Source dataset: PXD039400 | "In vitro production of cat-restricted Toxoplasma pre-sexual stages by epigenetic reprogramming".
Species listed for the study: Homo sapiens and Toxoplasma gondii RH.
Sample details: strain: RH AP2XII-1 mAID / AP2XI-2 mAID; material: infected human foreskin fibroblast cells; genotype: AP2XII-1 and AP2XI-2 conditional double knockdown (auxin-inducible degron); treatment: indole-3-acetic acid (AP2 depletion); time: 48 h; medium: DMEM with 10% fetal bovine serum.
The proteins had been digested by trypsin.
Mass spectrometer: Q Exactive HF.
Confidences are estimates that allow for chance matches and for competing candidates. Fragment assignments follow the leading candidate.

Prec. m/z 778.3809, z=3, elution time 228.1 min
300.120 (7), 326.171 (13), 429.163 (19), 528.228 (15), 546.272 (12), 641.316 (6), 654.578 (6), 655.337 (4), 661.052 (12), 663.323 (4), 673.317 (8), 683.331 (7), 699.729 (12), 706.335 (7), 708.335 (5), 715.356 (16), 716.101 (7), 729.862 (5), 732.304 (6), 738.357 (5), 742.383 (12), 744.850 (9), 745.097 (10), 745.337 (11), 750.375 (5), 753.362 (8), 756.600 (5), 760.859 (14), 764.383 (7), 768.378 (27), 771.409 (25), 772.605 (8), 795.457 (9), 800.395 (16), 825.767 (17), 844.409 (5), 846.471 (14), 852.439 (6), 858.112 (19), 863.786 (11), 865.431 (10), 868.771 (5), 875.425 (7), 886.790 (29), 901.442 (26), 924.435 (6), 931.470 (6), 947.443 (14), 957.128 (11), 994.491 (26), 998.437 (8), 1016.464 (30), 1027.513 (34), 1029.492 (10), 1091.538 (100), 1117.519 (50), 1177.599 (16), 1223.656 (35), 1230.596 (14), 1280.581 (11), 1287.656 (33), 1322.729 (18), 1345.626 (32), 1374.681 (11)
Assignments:
764.383 y6
865.431 y7
994.491 y8
1091.538 y9
546.272 y9++
1287.656 y11
1374.681 y12
300.120 b3
429.163 b4
528.228 b5
1223.656 y11-CH4SO
326.171 int(VPE)
Candidate sequences:
* (ac)-ADAEVFGQVSPVPETELDM(ox)LK	90%
Modifications: acetylation on the N-terminus and oxidation on M19
Elemental formula: C102H161N23O37S
Theoretical neutral mass: 2332.1144 Da
Precursor error: +2.8 ppm
Matched intensity: 30%
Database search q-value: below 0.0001
Neutral mass: 2332.121 Da
Residues the ladder does not order: A1-A3, F6-V9, P11-V12, E16-K21